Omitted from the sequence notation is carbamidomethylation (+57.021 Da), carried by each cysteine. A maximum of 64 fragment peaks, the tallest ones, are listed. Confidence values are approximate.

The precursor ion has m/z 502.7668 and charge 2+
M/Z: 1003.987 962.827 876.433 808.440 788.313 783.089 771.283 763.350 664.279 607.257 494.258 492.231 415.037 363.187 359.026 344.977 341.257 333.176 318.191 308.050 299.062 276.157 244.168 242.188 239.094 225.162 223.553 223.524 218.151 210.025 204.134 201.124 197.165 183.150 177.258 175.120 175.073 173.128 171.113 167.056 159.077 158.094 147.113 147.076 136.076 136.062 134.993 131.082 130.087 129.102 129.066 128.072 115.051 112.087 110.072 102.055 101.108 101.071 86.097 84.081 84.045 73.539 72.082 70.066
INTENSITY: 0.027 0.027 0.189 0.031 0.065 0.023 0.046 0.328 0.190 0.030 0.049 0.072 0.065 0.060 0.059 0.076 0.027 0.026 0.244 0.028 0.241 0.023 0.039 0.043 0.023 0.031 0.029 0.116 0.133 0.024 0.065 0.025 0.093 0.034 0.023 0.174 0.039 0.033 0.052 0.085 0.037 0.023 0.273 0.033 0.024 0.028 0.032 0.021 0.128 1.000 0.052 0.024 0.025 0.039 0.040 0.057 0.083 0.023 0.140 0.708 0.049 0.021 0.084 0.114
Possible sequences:
#1 KLVGDESEK 0.99
Molecular formula: C42H73N11O17 | Monoisotopic mass: 1003.5186 Da | Error: +0.5 ppm | Explained intensity: 59% | Backbone bonds with an ion: 8 of 8 | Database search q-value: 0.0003 | Order not shown by the fragments: none
What each peak is:
Imm-V	72.082
Imm-E-H2O	84.045
Imm-K-NH3	84.081
Imm-L/I	86.097
a1	101.108
Imm-E	102.055
y1-H2O	129.102
y1-NH3	130.087
y1	147.113
b2-NH3	225.162
b2	242.188
y2	276.157
b3	341.257
y3	363.187
y4	492.231
precursor-NH3^2	494.258
y5	607.257
y6	664.279
y7	763.350
y8	876.433

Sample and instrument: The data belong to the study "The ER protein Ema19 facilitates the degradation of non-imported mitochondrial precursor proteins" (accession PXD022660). The study's record names Chlamydomonas reinhardtii and Saccharomyces cerevisiae. Sample conditions: material: cell lysate; medium: full medium with 2% glucose; extract: GFP-Trap co-immunoprecipitation, on-bead tryptic digest. Enzyme used for proteolysis: trypsin. Recorded on Q Exactive HF. Processing: isotope clusters collapsed and converted to charge 1; other peaks left as measured.